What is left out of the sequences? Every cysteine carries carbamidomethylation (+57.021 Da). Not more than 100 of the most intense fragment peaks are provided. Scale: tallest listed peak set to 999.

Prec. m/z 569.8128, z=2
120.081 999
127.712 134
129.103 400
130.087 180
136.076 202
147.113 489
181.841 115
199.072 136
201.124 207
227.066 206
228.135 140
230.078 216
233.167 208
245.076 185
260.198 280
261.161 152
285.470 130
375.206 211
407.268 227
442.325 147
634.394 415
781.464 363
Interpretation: EDLFNLFLK
Confidence: 0.99
Mods: none
Formula: C55H83N11O15
Calculated mass: 1137.6070 Da
Mass error: +3.5 ppm
Bond coverage: 6 of 8
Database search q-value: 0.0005
Peak labels: imm F (120.08) | y1 (147.11) | y5 (634.39) | y1-H2O (129.10) | y6 (781.46) | y2 (260.20) | y3 (407.27) | int. LFN (375.21) | int. LF-CO (233.17) | b2-H2O (227.07) | b2 (245.08) | y1-NH3 (130.09) | int. LF (261.16) | int. NL (228.14)

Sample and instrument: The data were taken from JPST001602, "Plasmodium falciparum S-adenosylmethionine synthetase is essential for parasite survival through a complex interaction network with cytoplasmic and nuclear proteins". Experimental condition: organism: Plasmodium falciparum; strain: NF54; extract: streptavidin pull-down of biotinylated proteins; method: nanoLC-MS/MS Orbitrap Exploris 480 DDA positive mode. Digestion of the proteins employed trypsin. Fragmented using HCD.